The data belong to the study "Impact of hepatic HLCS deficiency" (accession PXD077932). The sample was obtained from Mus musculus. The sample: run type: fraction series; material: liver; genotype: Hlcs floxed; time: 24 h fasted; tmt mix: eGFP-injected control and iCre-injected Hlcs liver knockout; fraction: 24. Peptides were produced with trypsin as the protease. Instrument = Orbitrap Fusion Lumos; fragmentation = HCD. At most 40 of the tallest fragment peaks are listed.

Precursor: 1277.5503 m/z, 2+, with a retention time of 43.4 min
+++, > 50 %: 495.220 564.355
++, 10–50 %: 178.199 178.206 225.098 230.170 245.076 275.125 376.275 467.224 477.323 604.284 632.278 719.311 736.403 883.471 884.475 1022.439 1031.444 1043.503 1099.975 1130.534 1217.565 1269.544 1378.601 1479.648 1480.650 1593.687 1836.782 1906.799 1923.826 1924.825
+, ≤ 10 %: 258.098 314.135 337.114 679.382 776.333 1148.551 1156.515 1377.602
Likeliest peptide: DELHHSGWNTC[Carbamidomethyl]SSC[Carbamidomethyl]FGDSTK[TMT6plex], probability 99%
Precursor mass error: +0.3 ppm | Explained intensity: 67% | Cleavages seen: 15 of 19 | Precursor neutral mass: 2553.086 Da | Order not shown by the fragments: D1-E2, L3-H4, W8-T10
What each peak is: 225.098 int(HS) | 230.170 intact tag | 245.076 b2 | 275.125 int(HH) | 376.275 y1 | 467.224 a4 | 477.323 y2 | 495.220 b4 | 564.355 y3 | 604.284 a5 | 632.278 b5 | 679.382 y4 | 719.311 b6 | 736.403 y5 | 776.333 b7 | 883.471 y6 | 884.475 y6 13C | 1043.503 y7 | 1130.534 y8 | 1217.565 y9 | 1377.602 y10 | 1378.601 y10 13C